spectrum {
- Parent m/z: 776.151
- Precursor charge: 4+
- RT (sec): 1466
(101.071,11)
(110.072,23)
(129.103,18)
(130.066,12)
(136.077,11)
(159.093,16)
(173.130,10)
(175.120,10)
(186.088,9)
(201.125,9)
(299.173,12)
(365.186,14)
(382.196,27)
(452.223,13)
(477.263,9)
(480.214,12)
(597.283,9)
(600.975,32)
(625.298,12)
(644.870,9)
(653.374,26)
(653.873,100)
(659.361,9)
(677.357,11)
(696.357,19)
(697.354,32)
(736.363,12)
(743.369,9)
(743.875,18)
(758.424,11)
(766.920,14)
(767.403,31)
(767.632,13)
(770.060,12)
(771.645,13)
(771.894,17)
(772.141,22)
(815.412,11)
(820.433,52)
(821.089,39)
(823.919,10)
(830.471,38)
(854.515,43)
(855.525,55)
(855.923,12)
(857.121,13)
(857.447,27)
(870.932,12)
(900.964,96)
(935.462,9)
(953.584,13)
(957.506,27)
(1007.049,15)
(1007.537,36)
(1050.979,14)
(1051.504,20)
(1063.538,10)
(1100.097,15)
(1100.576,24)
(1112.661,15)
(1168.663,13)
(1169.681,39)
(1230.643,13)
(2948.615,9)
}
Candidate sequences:
1. QGLTDQPYWVLPNHVHRDDPETTVRK (90%)
PTMs: none
Molecular formula: C137H209N41O42
Theoretical neutral mass: 3100.5479 Da
Share of listed intensity explained: 35%
Bonds covered: 9 of 25
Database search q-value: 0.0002
Protein match: asparagine synthase (glutamine-hydrolyzing) (DEACI_2460, A0A8S0WZ31)
Protein positions: 216-241
Measured neutral mass: 3100.575 Da
Assigned peaks:
- a1, 101.07
- imm. H, 110.07
- y1-18, 129.10
- imm. Y, 136.08
- imm. W, 159.09
- b2, 186.09
- b3, 299.17
- y15^3, 600.98
- b6-18, 625.30
- internal PYWVL, 659.36
- y11^2, 677.36
- prec-18^4, 771.65
- prec-17^4, 771.89
- prec-17^4 M+1, 772.14
- y20^3, 820.43
- y7, 830.47
- y15^2, 900.96
- y16^2, 957.51
- y17^2, 1007.05
- y18^2, 1100.10
Another precursor seems to contribute: MLHGSAVPVEAVLAR (2+, m/z 775.43): y1 175.12, b3 382.20, b6 597.28, b7 696.36, y8 854.52, y9 953.58

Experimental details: The specimen is from Acididesulfobacillus acetoxydans. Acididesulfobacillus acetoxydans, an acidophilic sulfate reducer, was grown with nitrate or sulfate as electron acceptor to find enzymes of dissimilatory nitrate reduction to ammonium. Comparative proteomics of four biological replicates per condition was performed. Experimental condition: strain: DSM 29876; material: cells; medium: anoxic basal medium with glycerol and yeast extract; time: mid-exponential phase; treatment: sulfate as electron acceptor (20 mM sulfate). The digestion used trypsin. Fragmentation: HCD; instrument: Orbitrap Exploris 480.